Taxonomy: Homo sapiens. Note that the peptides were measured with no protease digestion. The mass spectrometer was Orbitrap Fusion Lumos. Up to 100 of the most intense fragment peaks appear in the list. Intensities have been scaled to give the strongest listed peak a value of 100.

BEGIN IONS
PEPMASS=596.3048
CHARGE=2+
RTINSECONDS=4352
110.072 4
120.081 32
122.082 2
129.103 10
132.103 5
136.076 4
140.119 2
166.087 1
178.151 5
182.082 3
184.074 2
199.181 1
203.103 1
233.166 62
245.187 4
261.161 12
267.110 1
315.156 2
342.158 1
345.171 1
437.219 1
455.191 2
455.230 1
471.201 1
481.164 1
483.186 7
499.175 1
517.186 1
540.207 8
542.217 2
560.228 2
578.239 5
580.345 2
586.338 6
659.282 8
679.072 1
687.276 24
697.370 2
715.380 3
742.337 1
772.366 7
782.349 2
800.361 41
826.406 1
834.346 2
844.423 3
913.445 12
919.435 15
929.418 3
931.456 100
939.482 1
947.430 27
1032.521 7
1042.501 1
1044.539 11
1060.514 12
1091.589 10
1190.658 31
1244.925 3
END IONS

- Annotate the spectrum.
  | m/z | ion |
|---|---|
| 110.07 | imm(H) |
| 120.08 | imm(F) |
| 132.10 | y1 |
| 233.17 | a2 |
| 245.19 | y2 |
| 261.16 | b2 |
| 267.11 | int. EH |
| 342.16 | int. HGF |
| 471.20 | int. EHGF |
| 483.19 | int. SEEH |
| 586.34 | y5 |
| 697.37 | y6-H2O |
| 715.38 | y6 |
| 772.37 | a7 |
| 782.35 | b7-H2O |
| 800.36 | b7 |
| 826.41 | y7-H2O |
| 844.42 | y7 |
| 913.45 | y8-H2O |
| 919.44 | a8 |
| 929.42 | b8-H2O |
| 931.46 | y8 |
| 947.43 | b8 |
| 1032.52 | a9 |
| 1042.50 | b9-H2O |
| 1044.54 | y9 |
| 1060.51 | b9 |

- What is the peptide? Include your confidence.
  * FISEEHGFLL (prob. 99%)

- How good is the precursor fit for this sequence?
  The m/z calculates to 596.3059, so the error is -1.8 ppm.